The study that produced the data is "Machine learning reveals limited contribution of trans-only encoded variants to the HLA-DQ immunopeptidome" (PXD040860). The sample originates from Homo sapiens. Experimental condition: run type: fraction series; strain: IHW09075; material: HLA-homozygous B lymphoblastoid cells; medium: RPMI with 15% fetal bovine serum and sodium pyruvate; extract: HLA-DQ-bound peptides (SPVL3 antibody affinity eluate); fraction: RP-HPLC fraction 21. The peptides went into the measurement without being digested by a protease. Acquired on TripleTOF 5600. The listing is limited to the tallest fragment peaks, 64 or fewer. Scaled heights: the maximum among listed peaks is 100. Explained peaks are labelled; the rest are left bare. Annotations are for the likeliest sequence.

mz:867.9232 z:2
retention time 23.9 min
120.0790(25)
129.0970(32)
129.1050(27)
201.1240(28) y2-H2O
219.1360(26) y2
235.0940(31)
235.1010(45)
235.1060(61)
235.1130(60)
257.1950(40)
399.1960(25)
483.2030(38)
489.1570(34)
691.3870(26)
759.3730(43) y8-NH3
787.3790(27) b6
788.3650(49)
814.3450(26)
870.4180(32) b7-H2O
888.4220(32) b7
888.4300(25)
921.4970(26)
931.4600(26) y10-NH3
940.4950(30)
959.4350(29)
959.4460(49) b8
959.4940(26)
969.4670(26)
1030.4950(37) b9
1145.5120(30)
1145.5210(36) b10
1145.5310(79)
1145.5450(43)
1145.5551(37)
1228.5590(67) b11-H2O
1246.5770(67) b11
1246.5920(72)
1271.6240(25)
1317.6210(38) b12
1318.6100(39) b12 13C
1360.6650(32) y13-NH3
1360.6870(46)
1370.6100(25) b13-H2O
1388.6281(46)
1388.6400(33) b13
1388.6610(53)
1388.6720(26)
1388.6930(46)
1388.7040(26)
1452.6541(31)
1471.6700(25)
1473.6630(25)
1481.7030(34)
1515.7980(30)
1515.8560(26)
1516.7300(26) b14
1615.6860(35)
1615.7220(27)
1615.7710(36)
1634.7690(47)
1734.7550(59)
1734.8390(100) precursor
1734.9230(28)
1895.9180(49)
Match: EDLRSWTAADTAAQIS 99%
Modifications: none; Molecular formula: C73H115N21O28; Calculated mass: 1733.8220 Da; Precursor mass error: +5.6 ppm; Share of listed intensity explained: 31%; Bond coverage: 9 of 15; Source protein: HLA class I histocompatibility antigen, alpha chain G (HLA-G, P17693); Residues: 152-167; Order taken from the database: E1-W6, I15-S16